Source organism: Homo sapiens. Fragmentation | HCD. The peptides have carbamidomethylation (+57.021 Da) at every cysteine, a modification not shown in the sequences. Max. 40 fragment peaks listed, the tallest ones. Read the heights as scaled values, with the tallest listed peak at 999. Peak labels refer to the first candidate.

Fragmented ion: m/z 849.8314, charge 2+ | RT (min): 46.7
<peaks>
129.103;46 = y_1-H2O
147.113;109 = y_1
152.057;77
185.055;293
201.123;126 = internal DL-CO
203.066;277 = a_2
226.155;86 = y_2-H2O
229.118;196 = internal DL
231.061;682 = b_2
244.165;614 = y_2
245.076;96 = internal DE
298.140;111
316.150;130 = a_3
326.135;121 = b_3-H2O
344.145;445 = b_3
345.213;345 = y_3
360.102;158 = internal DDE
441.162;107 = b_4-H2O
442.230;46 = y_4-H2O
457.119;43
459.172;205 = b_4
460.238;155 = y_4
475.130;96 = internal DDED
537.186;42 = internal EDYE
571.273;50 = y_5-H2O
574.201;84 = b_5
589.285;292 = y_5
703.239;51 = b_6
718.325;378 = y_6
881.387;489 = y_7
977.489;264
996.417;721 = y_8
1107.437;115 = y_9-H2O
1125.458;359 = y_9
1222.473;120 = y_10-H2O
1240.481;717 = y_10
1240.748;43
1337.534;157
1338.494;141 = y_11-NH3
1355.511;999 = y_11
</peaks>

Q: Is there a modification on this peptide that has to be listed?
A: No.

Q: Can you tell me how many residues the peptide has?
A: Residue count: 14.

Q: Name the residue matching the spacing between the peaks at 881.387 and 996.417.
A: The distance between the peaks is 115.030, which fits the residue mass of aspartate (D), 115.027.

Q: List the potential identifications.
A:
1) DDLDDEDYEEDTPK - near certain

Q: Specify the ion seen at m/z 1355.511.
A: The ion y_11 gives the peak at m/z 1355.511; it corresponds to the last 11 residues (DDEDYEEDTPK), charge 1+.

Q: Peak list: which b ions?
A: b2, b3, b4, b5 and b6.

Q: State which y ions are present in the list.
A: y1, y2, y3, y4, y5, y6, y7, y8, y9, y10 and y11.